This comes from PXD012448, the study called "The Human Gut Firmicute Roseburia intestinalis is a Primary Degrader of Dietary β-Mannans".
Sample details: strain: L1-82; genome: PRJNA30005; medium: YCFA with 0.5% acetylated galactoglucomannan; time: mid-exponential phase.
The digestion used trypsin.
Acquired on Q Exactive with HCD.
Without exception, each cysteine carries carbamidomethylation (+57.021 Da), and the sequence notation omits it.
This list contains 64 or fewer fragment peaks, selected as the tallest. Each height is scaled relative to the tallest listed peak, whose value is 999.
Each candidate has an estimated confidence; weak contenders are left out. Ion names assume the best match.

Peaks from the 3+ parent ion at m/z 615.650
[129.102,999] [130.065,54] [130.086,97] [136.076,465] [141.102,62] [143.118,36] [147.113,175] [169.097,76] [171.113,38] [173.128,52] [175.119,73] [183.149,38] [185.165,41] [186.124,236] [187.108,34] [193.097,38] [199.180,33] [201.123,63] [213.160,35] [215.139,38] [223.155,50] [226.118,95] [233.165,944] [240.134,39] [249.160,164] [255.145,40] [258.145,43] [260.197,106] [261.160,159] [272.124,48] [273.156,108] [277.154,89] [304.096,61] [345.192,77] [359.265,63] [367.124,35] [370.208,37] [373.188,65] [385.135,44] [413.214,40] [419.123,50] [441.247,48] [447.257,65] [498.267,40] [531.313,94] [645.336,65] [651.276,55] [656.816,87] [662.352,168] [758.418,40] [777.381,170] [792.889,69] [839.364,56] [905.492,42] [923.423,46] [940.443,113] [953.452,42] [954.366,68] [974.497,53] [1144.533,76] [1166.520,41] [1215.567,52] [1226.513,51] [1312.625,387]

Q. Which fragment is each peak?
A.
147.113 y1
260.197 y2
359.265 y3
531.313 y5
662.352 y6
777.381 y7
940.443 y8
1144.533 y10
1215.567 y11
1312.625 y12
656.816 y12^2
792.889 y15^2
261.160 b2
758.418 b8
905.492 b9
129.102 y1-18
130.086 y1-17
923.423 y8-17
233.165 a2
141.102 internal PA-28
169.097 internal PA
173.128 internal LS-28
185.165 internal VI-28
186.124 internal GK
201.123 internal LS
213.160 internal VI
226.118 internal PAG
240.134 internal LSG-18
255.145 internal SGK-18
258.145 internal LSG
272.124 internal GDV
273.156 internal SGK
304.096 internal DMG
370.208 internal SGKP
373.188 internal PAGF
419.123 internal DMGD
651.276 internal PAGFYD
136.076 immonium Y

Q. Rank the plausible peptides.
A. FLSGKPAGFYDMGDVIK - high, 99%

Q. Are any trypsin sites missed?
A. No missed sites.

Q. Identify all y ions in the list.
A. y1, y2, y3, y5, y6, y7, y8, y10, y11, y12 and y15.

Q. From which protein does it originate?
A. 4-hydroxy-tetrahydrodipicolinate reductase (dapB, C7GAJ2), residues 255 to 271.

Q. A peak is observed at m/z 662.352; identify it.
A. Assignment for m/z 662.352: y6, i.e. the last 6 residues (MGDVIK), charge 1+.